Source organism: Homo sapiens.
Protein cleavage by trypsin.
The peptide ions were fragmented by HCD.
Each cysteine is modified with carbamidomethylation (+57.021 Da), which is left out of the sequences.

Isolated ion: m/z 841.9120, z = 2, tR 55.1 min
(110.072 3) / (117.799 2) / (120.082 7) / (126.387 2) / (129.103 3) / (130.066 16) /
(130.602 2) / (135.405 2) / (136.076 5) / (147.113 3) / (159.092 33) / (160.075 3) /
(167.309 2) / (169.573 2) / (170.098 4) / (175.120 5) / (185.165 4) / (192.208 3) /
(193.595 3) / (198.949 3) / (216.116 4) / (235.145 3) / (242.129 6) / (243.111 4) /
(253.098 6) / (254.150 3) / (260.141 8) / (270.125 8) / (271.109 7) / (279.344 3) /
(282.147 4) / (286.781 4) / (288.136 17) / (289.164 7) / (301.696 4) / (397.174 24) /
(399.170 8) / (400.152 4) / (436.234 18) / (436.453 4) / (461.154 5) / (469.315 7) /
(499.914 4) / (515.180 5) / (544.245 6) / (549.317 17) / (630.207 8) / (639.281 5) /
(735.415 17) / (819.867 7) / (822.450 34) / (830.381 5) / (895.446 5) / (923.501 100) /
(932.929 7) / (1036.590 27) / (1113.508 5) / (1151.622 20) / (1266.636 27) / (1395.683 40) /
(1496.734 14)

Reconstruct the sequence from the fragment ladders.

Neutral precursor mass: 1681.809 Da, from m/z 841.9120 at charge 2+.

y ladder, read from the C-terminal end, beginning with water plus a proton (19.018):
y1 175.120: +156.102 = R
y2 289.164: +114.044 = N
y3 436.234: +147.070 = F
y4 549.317: +113.083 = L/I
y(n) 735.415: +186.098 = tentatively W, or S + V, order unknown
y(n) 822.450: +87.035 = S
y(n) 923.501: +101.051 = T
y(n) 1036.590: +113.089 = L/I
y(n) 1151.622: +115.032 = tentatively D
y(n) 1266.636: +115.014 = D
y(n) 1395.683: +129.047 = E
y(n) 1496.734: +101.051 = T
Taking the last y ion from MH+ leaves 186.08 = W

These singly charged ions give only part of the sequence: WTED[115.032 Da]LTS[186.098 Da]LFNR. L stands for leucine or isoleucine, which have the same mass.

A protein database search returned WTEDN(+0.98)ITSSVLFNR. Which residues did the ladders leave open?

- N(+0.98): calculated 115.027, observed 115.032
- SV: calculated 186.100, observed 186.098
The whole peptide comes to 1681.795 Da, against 1681.809 measured.

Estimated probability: 99%
Annotated peaks: {"175.120": "y1", "289.164": "y2", "436.234": "y3", "549.317": "y4", "735.415": "y6", "822.450": "y7", "923.501": "y8", "1036.590": "y9", "1151.622": "y10", "1266.636": "y11", "1395.683": "y12", "1496.734": "y13", "288.136": "b2", "270.125": "b2-H2O", "399.170": "b3-H2O", "630.207": "b5-NH3", "260.141": "a2", "461.154": "internal-TEDN(+0.98)", "120.082": "immonium F", "159.092": "immonium W"}